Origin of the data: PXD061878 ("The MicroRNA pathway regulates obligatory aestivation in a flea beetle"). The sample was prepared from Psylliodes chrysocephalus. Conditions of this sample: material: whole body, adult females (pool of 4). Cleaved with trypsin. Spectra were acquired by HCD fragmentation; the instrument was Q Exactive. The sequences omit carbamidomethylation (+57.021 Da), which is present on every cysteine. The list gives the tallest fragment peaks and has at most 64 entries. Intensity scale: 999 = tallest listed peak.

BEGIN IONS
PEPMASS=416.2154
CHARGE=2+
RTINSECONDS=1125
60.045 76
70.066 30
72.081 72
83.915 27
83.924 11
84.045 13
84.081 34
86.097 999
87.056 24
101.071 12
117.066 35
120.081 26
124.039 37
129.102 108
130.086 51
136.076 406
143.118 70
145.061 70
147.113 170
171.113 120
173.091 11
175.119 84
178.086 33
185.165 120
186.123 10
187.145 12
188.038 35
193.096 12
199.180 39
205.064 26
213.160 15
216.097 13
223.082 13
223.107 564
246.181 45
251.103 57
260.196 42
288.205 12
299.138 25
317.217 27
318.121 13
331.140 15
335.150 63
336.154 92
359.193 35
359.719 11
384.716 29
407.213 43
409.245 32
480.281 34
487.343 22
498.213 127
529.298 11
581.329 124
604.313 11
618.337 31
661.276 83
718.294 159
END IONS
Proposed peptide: SYTAYVK
Probability: 99%
Formula: C39H58N8O12 | Calculated mass: 830.4174 Da | Share of listed intensity explained: 42% | Cleavages seen: 5 of 6 | Protein match: Inter-alpha-trypsin inhibitor heavy chain H4-like (PSYICH_LOCUS14615, A0A9P0D959) | Location: 133-139 | Protein's organism: Psylliodes chrysocephalus | Neutral mass: 830.416 Da
Ions assigned: 60.05 a(1)+ | 72.08 imm(V) | 84.08 imm(K-NH3) | 129.10 y(1)-H2O+ | 130.09 y(1)-NH3+ | 136.08 imm(Y) | 147.11 y(1)+ | 223.11 a(2)+ | 246.18 y(2)+ | 251.10 b(2)+ | 336.15 internal YTA | 407.21 prec-H2O++ | 409.25 y(3)+ | 480.28 y(4)+ | 581.33 y(5)+